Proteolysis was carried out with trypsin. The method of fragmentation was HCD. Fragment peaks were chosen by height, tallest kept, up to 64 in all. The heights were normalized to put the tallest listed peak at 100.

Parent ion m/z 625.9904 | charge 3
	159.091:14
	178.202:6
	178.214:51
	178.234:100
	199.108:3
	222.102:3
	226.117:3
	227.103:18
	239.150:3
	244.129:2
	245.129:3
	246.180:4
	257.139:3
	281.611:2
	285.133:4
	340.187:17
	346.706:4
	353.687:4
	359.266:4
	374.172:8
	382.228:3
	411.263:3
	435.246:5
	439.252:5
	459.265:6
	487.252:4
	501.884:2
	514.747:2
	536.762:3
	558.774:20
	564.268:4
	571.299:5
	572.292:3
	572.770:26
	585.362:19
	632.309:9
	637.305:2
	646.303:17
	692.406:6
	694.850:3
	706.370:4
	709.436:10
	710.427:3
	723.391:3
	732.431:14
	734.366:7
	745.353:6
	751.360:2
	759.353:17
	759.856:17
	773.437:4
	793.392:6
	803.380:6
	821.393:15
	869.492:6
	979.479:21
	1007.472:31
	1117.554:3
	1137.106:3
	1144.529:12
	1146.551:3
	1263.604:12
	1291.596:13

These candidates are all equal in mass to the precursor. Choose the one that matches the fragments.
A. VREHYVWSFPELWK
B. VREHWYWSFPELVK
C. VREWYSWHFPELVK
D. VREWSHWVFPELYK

C fits best. Counting the matched b and y ions gives 0 for A, 9 for B, 15 for C and 1 for D.

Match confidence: 99%
Ions assigned: {"159.091": "immonium W", "239.150": "b2-NH3", "246.180": "y2", "340.187": "internal PEL", "359.266": "y3", "374.172": "internal FPE", "435.246": "y7++", "439.252": "internal PELV", "487.252": "internal FPEL", "571.299": "b4", "572.770": "b8++", "585.362": "y5", "637.305": "b9-H2O++", "646.303": "b9++", "706.370": "a5", "732.431": "y6", "734.366": "b5", "759.353": "b11++", "759.856": "b11++ isotope", "803.380": "b6-H2O", "821.393": "b6", "869.492": "y7", "979.479": "a7", "1007.472": "b7", "1144.529": "b8", "1263.604": "a9", "1291.596": "b9"}